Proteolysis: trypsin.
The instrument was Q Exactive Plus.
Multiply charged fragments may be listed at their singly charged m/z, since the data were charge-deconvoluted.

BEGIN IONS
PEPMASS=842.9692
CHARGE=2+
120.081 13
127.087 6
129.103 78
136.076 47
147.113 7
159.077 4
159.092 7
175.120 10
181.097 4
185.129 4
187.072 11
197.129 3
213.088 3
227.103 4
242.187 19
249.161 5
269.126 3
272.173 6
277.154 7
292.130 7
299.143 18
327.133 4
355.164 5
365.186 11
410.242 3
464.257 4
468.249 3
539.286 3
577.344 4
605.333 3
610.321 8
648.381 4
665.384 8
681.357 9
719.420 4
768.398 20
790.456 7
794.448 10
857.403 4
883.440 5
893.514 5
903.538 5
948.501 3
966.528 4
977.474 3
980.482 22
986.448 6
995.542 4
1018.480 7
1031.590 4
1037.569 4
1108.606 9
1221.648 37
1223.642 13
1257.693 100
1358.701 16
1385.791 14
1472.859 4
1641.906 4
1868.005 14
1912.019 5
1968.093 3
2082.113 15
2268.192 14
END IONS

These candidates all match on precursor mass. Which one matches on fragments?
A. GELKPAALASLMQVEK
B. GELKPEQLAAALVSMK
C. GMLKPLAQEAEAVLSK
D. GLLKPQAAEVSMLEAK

Choose B, GELKPEQLAAALVSMK. Tally of matched b and y ions: 4 for A, 15 for B, 1 for C and 1 for D.

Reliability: 0.99
Explained peaks: 129.103 y1-H2O, 147.113 y1, 159.077 a2, 187.072 b2, 355.164 int PEQ, 365.186 y3, 410.242 b4-H2O, 464.257 y4, 468.249 int PEQL, 539.286 int PEQLA, 577.344 y5, 610.321 int PEQLAA, 648.381 y6, 719.420 y7, 790.456 y8, 903.538 y9, 966.528 b9, 1031.590 y10, 1037.569 b10, 1108.606 b11, 1257.693 y12, 1385.791 y13